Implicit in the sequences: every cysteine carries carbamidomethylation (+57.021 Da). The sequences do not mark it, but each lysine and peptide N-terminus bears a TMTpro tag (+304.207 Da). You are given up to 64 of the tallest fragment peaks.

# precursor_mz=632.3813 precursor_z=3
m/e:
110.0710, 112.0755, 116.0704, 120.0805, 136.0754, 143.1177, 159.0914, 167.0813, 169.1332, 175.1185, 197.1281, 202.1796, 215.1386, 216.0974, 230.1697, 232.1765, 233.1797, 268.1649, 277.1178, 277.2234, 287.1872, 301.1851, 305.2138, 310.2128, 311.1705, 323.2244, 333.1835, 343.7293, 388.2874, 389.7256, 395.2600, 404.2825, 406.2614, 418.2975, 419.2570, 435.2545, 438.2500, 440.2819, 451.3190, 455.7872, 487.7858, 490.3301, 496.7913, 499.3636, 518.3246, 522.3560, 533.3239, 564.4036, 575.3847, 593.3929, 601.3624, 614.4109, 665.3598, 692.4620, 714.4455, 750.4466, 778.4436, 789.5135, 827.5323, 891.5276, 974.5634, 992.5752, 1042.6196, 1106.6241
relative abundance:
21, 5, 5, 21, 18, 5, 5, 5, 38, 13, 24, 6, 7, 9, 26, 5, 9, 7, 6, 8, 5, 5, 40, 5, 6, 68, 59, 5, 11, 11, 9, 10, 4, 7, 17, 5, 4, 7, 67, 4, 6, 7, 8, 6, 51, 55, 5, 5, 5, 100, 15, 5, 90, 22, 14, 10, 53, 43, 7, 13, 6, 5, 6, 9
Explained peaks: y1 +K 451.32, y2 +A 522.36, y3 +A 593.39, y4 +V 692.46, y5 +P 789.51, y5^2 395.26, b1 +N 419.26, b2 +V 518.32, b3 +M[+15.9949] 665.36, b4 +I 778.44, b5 +L 891.53, b6 +T 992.58, b7 +N 1106.62, y3-H2O 575.38, b3-CH4SO 601.36, b4-CH4SO 714.45, b5-CH4SO 827.53, b6-H2O 974.56, b7-CH4SO 1042.62, a2 490.33, a4 750.45, internal-PV-CO 169.13, internal-PV 197.13, internal-LT 215.14, internal-TN 216.10, internal-PVA 268.16, internal-NPV 311.17, tag ion 305.21
Shortlist: {"NVM[+15.9949]ILTNPVAAK": 0.99}
Modified residues: oxidation on M3
Calculated monoisotopic mass: 1894.1207 Da
Precursor mass error: +0.7 ppm
Matched intensity: 65%
Cleavages seen: 11 of 11
Source protein: Testin (TES, Q9UGI8)
Residues: 90-101
Order taken from the database: none

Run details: Sample from Homo sapiens. Enzyme used for proteolysis: trypsin. Instrument: Orbitrap Exploris 480; fragmentation: HCD.